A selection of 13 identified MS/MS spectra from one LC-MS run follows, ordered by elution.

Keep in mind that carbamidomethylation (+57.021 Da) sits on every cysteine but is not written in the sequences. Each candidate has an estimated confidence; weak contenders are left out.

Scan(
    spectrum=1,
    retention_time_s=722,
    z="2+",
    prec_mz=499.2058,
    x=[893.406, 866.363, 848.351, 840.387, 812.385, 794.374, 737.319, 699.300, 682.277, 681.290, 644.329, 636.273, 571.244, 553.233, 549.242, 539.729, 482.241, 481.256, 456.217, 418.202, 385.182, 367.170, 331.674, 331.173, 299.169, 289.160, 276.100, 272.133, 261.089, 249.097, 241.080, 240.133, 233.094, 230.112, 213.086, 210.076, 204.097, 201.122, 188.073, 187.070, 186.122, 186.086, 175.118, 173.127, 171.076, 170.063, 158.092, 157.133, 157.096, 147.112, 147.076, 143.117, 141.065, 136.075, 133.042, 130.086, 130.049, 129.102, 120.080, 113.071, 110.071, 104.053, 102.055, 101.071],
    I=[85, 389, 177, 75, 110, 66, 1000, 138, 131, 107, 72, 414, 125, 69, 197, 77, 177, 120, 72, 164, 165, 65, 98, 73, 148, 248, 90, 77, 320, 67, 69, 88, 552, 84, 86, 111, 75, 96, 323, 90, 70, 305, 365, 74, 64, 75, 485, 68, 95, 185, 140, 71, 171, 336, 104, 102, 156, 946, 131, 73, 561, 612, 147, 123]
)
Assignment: METSMENR
Certainty: 99%
Bonds covered: 7 of 7
Fragment matches: 175.118 y1 | 289.160 y2 | 418.202 y3 | 549.242 y4 | 636.273 y5 | 737.319 y6 | 866.363 y7 | 261.089 b2 | 158.092 y1-NH3 | 272.133 y2-NH3 | 848.351 y7-H2O | 233.094 a2 | 102.055 immonium E | 104.053 immonium M

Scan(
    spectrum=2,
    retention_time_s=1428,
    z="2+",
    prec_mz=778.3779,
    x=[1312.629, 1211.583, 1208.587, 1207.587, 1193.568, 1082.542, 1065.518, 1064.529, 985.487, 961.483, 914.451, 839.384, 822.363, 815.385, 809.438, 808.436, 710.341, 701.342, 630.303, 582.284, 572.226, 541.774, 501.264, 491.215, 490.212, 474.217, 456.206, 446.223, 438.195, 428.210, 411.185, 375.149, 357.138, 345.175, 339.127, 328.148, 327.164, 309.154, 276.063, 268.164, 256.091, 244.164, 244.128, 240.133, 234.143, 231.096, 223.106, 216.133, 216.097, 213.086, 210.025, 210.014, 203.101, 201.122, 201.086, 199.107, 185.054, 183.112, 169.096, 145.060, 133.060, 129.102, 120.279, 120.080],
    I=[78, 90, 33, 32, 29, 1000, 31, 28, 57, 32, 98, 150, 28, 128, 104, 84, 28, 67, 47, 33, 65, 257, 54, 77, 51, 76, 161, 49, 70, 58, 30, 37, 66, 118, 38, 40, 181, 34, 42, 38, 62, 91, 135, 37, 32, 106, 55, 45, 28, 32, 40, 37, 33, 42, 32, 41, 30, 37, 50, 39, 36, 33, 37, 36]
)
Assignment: SGVTEPAVNAEQEPK
Certainty: 99%
Bonds covered: 11 of 14
Fragment matches: 244.164 y2 | 501.264 y4 | 630.303 y5 | 701.342 y6 | 815.385 y7 | 914.451 y8 | 985.487 y9 | 1082.542 y10 | 541.774 y10(2+) | 1211.583 y11 | 1312.629 y12 | 145.060 b2 | 244.128 b3 | 345.175 b4 | 474.217 b5 | 129.102 y1-H2O | 1064.529 y10-H2O | 1065.518 y10-NH3 | 1193.568 y11-H2O | 327.164 b4-H2O | 456.206 b5-H2O | 216.133 a3 | 446.223 a5 | 169.096 int PA | 183.112 int VT-H2O | 201.086 int AE | 201.122 int VT | 203.101 int TE-CO | 213.086 int TE-H2O | 231.096 int TE | 268.164 int PAV | 328.148 int TEP | 582.284 int PAVNAE

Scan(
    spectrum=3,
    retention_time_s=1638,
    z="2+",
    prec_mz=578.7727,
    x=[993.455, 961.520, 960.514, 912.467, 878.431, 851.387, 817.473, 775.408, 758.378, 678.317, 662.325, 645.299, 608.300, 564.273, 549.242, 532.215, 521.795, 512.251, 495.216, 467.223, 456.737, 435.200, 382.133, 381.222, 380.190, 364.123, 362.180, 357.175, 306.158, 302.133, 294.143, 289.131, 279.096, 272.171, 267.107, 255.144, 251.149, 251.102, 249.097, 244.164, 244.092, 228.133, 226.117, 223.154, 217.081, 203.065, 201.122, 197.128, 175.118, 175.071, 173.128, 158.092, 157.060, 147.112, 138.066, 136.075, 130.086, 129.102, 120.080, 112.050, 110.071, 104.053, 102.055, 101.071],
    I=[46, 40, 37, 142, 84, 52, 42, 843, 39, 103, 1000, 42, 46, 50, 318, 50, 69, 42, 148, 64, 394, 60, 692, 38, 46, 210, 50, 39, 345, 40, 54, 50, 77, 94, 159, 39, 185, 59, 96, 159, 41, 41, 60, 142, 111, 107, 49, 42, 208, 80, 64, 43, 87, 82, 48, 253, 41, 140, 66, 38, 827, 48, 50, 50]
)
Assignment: DEHLLNEMR
Certainty: 99%
Bonds covered: 7 of 8
Fragment matches: 175.118 y1 | 306.158 y2 | 435.200 y3 | 549.242 y4 | 662.325 y5 | 775.408 y6 | 912.467 y7 | 456.737 y7(2+) | 382.133 b3 | 495.216 b4 | 608.300 b5 | 851.387 b7 | 158.092 y1-NH3 | 289.131 y2-NH3 | 532.215 y4-NH3 | 645.299 y5-NH3 | 758.378 y6-NH3 | 512.251 y8-H2O(2+) | 364.123 b3-H2O | 217.081 a2 | 467.223 a4 | 223.154 int HL-CO | 228.133 int LN | 244.092 int NE | 249.097 int EH-H2O | 251.149 int HL | 267.107 int EH | 357.175 int LNE | 362.180 int EHL-H2O | 380.190 int EHL | 102.055 immonium E | 104.053 immonium M | 110.071 immonium H

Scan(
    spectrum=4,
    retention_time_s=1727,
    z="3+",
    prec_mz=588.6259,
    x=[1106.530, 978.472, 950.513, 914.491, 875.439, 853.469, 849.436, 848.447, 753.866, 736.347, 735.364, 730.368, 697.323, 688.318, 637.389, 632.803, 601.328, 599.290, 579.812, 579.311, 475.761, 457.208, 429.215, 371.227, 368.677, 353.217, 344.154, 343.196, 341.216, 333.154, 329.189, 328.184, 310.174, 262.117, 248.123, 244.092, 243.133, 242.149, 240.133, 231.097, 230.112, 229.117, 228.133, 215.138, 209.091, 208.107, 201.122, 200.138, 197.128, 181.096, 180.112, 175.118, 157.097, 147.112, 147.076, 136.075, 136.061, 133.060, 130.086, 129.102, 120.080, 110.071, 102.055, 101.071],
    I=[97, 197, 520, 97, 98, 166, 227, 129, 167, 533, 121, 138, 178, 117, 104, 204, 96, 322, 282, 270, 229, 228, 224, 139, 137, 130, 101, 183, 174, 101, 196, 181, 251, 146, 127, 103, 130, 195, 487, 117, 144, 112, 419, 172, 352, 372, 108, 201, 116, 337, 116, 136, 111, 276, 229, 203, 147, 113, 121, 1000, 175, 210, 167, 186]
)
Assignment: EKLESAQEIHNFYR
Certainty: 99%
Bonds covered: 9 of 13
Fragment matches: 175.118 y1 | 599.290 y4 | 736.347 y5 | 368.677 y5(2+) | 849.436 y6 | 978.472 y7 | 1106.530 y8 | 632.803 y10(2+) | 697.323 y11(2+) | 753.866 y12(2+) | 371.227 b3 | 688.318 y11-H2O(2+) | 240.133 b2-H2O | 353.217 b3-H2O | 102.055 a1 | 101.071 immonium Q | 110.071 immonium H | 120.080 immonium F | 136.075 immonium Y

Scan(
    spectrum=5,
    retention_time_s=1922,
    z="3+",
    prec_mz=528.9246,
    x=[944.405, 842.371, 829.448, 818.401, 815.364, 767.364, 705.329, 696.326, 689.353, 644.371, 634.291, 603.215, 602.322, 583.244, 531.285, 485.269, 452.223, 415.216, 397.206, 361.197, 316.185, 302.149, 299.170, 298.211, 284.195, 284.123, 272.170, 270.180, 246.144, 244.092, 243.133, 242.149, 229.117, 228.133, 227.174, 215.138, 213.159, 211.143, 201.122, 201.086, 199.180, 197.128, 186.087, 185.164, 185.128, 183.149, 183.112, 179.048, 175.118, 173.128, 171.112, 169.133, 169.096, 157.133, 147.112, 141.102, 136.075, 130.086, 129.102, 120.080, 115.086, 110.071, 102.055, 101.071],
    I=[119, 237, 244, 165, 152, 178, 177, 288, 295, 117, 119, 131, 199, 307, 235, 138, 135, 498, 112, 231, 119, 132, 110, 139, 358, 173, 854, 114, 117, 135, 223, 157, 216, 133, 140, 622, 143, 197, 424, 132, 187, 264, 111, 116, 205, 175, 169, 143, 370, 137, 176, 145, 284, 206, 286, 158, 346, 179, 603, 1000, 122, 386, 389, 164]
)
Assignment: [Gln->pyro-Glu]-QRDEALAESGELQR
Certainty: 90%
Bonds covered: 6 of 13
Fragment matches: 175.118 y1 | 602.322 y5 | 689.353 y6 | 818.401 y7 | 583.244 b5 | 696.326 b6 | 767.364 b7 | 101.071 immonium Q | 102.055 immonium E

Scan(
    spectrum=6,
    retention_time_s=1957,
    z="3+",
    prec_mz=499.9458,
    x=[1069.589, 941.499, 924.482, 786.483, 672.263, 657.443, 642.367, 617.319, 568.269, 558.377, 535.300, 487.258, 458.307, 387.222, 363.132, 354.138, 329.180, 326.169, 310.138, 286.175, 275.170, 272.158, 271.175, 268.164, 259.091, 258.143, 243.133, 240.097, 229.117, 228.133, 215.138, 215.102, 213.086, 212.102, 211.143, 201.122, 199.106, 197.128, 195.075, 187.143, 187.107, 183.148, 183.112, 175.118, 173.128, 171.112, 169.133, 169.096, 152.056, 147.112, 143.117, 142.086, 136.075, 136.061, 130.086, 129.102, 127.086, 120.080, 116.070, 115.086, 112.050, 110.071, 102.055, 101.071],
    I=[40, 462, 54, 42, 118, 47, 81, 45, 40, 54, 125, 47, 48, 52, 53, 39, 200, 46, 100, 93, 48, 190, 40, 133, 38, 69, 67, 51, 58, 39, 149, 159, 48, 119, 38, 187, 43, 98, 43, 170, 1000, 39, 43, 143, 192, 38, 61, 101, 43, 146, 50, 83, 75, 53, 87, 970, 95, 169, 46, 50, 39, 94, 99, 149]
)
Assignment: DVTLKPNLNEVQK
Certainty: 99%
Bonds covered: 6 of 12
Fragment matches: 147.112 y1 | 275.170 y2 | 617.319 y5 | 941.499 y8 | 1069.589 y9 | 535.300 y9(2+) | 642.367 y11(2+) | 215.102 b2 | 129.102 y1-H2O | 130.086 y1-NH3 | 258.143 y2-NH3 | 187.107 a2 | 568.269 int PNLNE | 101.071 immonium Q | 102.055 immonium E

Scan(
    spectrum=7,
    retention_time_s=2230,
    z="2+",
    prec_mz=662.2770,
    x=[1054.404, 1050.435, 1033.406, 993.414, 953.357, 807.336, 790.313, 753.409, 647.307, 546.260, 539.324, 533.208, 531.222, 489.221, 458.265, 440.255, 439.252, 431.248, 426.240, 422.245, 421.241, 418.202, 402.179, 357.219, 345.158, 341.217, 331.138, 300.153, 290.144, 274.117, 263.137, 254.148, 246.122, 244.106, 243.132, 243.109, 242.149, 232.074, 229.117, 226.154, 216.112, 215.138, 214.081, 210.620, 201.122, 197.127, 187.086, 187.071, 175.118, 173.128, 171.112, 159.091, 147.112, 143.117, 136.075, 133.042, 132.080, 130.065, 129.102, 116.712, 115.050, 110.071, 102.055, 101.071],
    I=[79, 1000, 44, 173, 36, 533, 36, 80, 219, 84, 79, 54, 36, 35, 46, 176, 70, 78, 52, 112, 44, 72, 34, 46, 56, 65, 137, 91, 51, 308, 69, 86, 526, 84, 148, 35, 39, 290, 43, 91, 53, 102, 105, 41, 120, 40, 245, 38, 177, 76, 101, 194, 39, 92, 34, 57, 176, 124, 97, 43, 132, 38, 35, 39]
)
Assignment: SWGWCTQQDR
Certainty: 99%
Bonds covered: 8 of 9
Fragment matches: 175.118 y1 | 290.144 y2 | 418.202 y3 | 546.260 y4 | 647.307 y5 | 807.336 y6 | 993.414 y7 | 1050.435 y8 | 274.117 b2 | 331.138 b3 | 790.313 y6-NH3 | 1033.406 y8-NH3 | 246.122 a2 | 216.112 int WG-CO | 244.106 int WG | 101.071 immonium Q | 133.042 immonium C(cam) | 159.091 immonium W

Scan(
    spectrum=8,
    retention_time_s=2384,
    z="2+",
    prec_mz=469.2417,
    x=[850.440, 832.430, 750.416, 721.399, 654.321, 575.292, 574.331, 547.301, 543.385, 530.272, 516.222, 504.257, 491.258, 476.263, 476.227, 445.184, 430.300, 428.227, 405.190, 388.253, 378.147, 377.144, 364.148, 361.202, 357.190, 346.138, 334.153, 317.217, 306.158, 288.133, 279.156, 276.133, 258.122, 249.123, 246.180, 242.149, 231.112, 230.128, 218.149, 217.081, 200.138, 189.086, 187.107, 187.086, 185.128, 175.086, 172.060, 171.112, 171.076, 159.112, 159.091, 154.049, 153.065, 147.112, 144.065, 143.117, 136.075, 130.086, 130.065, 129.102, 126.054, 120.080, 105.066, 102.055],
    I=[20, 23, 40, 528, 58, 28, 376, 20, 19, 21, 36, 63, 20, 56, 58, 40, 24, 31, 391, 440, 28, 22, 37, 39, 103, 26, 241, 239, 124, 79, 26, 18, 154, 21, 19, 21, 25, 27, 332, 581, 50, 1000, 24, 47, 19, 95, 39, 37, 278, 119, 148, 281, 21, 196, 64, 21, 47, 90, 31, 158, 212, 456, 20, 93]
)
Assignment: SEFWAVAK
Certainty: 99%
Bonds covered: 7 of 7
Fragment matches: 147.112 y1 | 218.149 y2 | 317.217 y3 | 388.253 y4 | 574.331 y5 | 721.399 y6 | 361.202 y6(2+) | 850.440 y7 | 217.081 b2 | 364.148 b3 | 129.102 y1-H2O | 130.086 y1-NH3 | 200.138 y2-H2O | 279.156 y5-NH3(2+) | 832.430 y7-H2O | 346.138 b3-H2O | 189.086 a2 | 143.117 int AV-CO | 171.112 int AV | 230.128 int WA-CO | 242.149 int AVA | 258.122 int WA | 306.158 int FW-CO | 334.153 int FW | 357.190 int WAV | 405.190 int FWA | 428.227 int WAVA | 504.257 int FWAV | 102.055 immonium E | 120.080 immonium F | 159.091 immonium W

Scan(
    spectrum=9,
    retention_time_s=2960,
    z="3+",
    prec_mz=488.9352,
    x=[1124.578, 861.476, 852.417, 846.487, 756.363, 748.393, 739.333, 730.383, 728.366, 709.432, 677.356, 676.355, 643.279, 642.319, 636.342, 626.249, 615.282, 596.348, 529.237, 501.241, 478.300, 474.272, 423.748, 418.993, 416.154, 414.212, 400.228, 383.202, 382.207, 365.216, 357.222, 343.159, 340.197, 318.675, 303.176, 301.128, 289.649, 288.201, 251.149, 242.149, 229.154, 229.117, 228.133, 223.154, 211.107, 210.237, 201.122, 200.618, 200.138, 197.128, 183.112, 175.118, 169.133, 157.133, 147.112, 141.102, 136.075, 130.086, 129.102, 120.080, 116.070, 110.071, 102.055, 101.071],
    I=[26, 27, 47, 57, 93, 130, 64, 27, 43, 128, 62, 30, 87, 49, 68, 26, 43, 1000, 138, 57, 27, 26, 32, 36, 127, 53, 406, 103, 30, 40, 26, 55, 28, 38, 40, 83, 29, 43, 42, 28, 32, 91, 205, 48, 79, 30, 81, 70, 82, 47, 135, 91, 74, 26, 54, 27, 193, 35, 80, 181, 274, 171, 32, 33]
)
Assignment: LNIDYHIPVPGAR
Certainty: 99%
Bonds covered: 9 of 12
Fragment matches: 175.118 y1 | 303.176 y3 | 400.228 y4 | 200.618 y4(2+) | 596.348 y6 | 709.432 y7 | 846.487 y8 | 423.748 y8(2+) | 1124.578 y10 | 676.355 y12(2+) | 228.133 b2 | 756.363 b6 | 383.202 y4-NH3 | 211.107 b2-NH3 | 739.333 b6-NH3 | 852.417 b7-NH3 | 200.138 a2 | 728.366 a6 | 169.133 int PV-CO | 197.128 int PV | 201.122 int ID-CO | 223.154 int HI-CO | 229.117 int ID | 251.149 int HI | 301.128 int YH | 343.159 int NID | 414.212 int YHI | 416.154 int DYH | 529.237 int IDYH | 110.071 immonium H | 136.075 immonium Y

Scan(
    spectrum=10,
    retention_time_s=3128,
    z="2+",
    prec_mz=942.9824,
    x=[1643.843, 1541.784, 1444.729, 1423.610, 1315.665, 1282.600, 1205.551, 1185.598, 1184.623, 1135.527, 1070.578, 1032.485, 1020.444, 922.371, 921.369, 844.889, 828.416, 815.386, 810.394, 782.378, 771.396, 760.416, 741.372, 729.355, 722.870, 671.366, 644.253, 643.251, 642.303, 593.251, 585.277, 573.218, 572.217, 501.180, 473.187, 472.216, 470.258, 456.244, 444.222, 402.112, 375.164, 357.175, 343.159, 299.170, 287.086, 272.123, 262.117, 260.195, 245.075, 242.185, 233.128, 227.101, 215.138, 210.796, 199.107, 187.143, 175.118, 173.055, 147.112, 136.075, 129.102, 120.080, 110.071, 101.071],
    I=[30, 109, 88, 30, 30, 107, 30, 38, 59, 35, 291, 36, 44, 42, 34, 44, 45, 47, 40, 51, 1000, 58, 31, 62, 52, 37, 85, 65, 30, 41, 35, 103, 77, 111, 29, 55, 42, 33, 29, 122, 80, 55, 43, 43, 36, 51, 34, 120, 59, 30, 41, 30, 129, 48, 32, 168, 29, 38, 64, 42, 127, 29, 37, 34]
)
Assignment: TIEPPYNPNVSGQLDLK
Certainty: 99%
Bonds covered: 8 of 16
Fragment matches: 147.112 y1 | 260.195 y2 | 760.416 y7 | 1070.578 y10 | 1184.623 y11 | 1444.729 y13 | 722.870 y13(2+) | 1541.784 y14 | 771.396 y14(2+) | 215.138 b2 | 815.386 b7 | 129.102 y1-H2O | 242.185 y2-H2O | 187.143 a2 | 199.107 int EP-CO | 227.101 int EP | 299.170 int GQL | 357.175 int QLD | 375.164 int PYN | 470.258 int QLDL | 472.216 int PPYN | 101.071 immonium Q | 136.075 immonium Y

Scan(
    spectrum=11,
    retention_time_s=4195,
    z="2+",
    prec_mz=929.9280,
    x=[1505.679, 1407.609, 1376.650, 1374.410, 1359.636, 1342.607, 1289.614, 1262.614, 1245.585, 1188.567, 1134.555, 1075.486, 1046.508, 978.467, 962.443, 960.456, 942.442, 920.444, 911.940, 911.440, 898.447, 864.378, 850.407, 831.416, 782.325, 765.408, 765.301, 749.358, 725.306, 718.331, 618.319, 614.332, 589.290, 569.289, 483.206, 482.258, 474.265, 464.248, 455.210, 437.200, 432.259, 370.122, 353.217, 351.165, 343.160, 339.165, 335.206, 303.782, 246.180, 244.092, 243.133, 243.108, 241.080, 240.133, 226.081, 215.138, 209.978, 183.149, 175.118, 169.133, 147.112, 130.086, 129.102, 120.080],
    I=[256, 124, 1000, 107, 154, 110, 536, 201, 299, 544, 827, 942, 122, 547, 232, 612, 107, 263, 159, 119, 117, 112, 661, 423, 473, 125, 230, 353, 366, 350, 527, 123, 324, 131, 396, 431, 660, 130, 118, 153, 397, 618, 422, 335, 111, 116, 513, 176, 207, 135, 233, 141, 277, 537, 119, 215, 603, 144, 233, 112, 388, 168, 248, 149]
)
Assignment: [Gln->pyro-Glu]-QEELNQGVQTMGEWVK
Certainty: 99%
Bonds covered: 13 of 15
Fragment matches: 147.112 y1 | 246.180 y2 | 432.259 y3 | 618.319 y5 | 749.358 y6 | 850.407 y7 | 978.467 y8 | 1134.555 y10 | 1262.614 y11 | 1376.650 y12 | 241.080 b2 | 370.122 b3 | 483.206 b4 | 725.306 b6 | 782.325 b7 | 129.102 y1-H2O | 130.086 y1-NH3 | 960.456 y8-H2O | 1245.585 y11-NH3 | 1359.636 y12-NH3 | 765.301 b7-NH3 | 455.210 a4 | 215.138 int EL-CO | 243.108 int NQ | 243.133 int EL

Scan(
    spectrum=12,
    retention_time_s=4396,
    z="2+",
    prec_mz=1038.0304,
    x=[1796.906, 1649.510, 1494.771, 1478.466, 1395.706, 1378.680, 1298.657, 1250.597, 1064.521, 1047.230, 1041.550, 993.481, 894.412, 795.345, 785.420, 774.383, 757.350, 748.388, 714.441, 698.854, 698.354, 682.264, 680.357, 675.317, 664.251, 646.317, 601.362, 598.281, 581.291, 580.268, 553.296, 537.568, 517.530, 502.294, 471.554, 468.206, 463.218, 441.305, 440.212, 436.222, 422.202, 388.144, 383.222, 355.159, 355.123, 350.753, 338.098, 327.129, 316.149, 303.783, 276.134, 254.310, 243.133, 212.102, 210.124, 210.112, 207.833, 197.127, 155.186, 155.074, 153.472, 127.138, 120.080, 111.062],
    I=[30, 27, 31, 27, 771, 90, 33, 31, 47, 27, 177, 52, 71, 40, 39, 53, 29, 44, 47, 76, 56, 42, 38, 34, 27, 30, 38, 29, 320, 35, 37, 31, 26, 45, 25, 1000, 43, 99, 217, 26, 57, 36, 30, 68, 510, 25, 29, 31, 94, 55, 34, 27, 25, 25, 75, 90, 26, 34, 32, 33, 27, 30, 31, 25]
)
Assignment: [Gln->pyro-Glu]-QNELLVPGAEPDDIVVANAK
Certainty: 90%
Bonds covered: 9 of 19
Fragment matches: 502.294 y5 | 601.362 y6 | 714.441 y7 | 1041.550 y10 | 1298.657 y13 | 1395.706 y14 | 698.354 y14(2+) | 1494.771 y15 | 355.123 b3 | 468.206 b4 | 581.291 b5 | 680.357 b6 | 1378.680 y14-NH3 | 338.098 b3-NH3 | 327.129 a3 | 440.212 a4 | 553.296 a5 | 197.127 int VP | 243.133 int EL | 355.159 int PGAE | 698.854 y14(2+)+i

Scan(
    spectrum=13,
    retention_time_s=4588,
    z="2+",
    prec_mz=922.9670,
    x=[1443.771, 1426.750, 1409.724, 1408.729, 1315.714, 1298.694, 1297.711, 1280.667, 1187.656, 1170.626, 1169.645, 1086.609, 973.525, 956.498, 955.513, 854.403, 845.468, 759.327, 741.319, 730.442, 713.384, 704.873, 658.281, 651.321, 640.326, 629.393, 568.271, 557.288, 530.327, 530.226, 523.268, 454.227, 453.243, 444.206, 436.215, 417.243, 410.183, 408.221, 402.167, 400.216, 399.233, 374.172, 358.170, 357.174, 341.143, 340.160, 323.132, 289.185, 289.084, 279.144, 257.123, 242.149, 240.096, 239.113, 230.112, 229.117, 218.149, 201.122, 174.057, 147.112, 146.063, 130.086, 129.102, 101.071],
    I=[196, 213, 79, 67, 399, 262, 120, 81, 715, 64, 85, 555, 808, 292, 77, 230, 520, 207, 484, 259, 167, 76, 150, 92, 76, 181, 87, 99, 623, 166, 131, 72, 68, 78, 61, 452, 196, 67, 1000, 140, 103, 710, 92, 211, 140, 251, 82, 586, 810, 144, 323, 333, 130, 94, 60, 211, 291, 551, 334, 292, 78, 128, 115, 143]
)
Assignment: [Acetyl]-MDIQQTIQDTVLQAAK
Certainty: 90%
Bonds covered: 15 of 15
Fragment matches: 147.112 y1 | 218.149 y2 | 289.185 y3 | 417.243 y4 | 530.327 y5 | 629.393 y6 | 730.442 y7 | 845.468 y8 | 973.525 y9 | 1086.609 y10 | 1187.656 y11 | 1315.714 y12 | 1443.771 y13 | 174.057 b1 | 289.084 b2 | 402.167 b3 | 530.226 b4 | 658.281 b5 | 759.327 b6 | 129.102 y1-H2O | 130.086 y1-NH3 | 201.122 y2-NH3 | 399.233 y4-H2O | 400.216 y4-NH3 | 955.513 y9-H2O | 956.498 y9-NH3 | 1169.645 y11-H2O | 1170.626 y11-NH3 | 1297.711 y12-H2O | 1298.694 y12-NH3 | 1426.750 y13-NH3 | 713.384 y13-H2O(2+) | 741.319 b6-H2O | 854.403 b7-H2O | 146.063 a1 | 374.172 a3 | 229.117 int DI | 230.112 int QT | 242.149 int IQ | 257.123 int QQ | 340.160 int QQT-H2O | 357.174 int DIQ | 358.170 int QQT | 444.206 int QDTV | 101.071 immonium Q

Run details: Organism(s): Actinia fragacea. Recorded for this sample: extract: SDT buffer protein extract, trypsin digest. Digested with trypsin. The measurements used Q Exactive HF as the mass spectrometer and HCD for fragmentation.